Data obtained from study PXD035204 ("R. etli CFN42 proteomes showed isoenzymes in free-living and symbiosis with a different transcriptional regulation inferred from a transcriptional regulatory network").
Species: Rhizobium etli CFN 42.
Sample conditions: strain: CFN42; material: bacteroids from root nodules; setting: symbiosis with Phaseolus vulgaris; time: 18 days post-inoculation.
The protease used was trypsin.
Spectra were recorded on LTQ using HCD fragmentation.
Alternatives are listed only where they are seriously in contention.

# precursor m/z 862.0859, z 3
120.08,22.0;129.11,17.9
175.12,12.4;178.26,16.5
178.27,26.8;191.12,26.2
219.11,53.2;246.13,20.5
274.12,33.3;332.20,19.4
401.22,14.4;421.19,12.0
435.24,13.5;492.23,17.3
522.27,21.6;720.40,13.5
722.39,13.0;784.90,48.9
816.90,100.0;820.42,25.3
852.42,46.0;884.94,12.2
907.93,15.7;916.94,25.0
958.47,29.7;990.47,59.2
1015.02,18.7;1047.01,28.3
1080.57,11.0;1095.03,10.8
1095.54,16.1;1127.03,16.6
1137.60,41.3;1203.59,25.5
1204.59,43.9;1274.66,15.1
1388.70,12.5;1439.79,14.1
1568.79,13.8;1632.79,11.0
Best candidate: FALC(cam)LFEAPM(ox)GGHGGTSLTVSPYR
Match confidence: near certain, 99%
Calculated monoisotopic mass: 2583.2250 Da | Protein: Probable branched-chain-amino-acid aminotransferase (ilvE1, Q2KAZ1) | Protein positions: 122-145 | Organism: Rhizobium etli | Measured neutral mass: 2583.236 Da | Stretches of unproven order: F1-A2, P9-M10, G15-L18, T19-V20, P22-Y23
Annotated peaks:
* 175.12 = y1
* 435.24 = y3
* 522.27 = y4
* 722.39 = y6
* 1080.57 = y10
* 1137.60 = y11
* 1274.66 = y12
* 1388.70 = y14
* 1632.79 = y16
* 816.90 = y16 2+
* 852.42 = y17 2+
* 916.94 = y18 2+
* 990.47 = y19 2+
* 1047.01 = y20 2+
* 1127.03 = y21 2+
* 219.11 = b2
* 332.20 = b3
* 492.23 = b4
* 1568.79 = y16-CH4SO
* 784.90 = y16-CH4SO 2+
* 820.42 = y17-CH4SO 2+
* 884.94 = y18-CH4SO 2+
* 907.93 = y18-H2O 2+
* 958.47 = y19-CH4SO 2+
* 1015.02 = y20-CH4SO 2+
* 1095.03 = y21-CH4SO 2+
* 191.12 = a2
* 246.13 = internal-LC(cam)-CO
* 274.12 = internal-LC(cam)
* 421.19 = internal-C(cam)LF
* 120.08 = imm F
* 1095.54 = y21-CH4SO 2+ isotope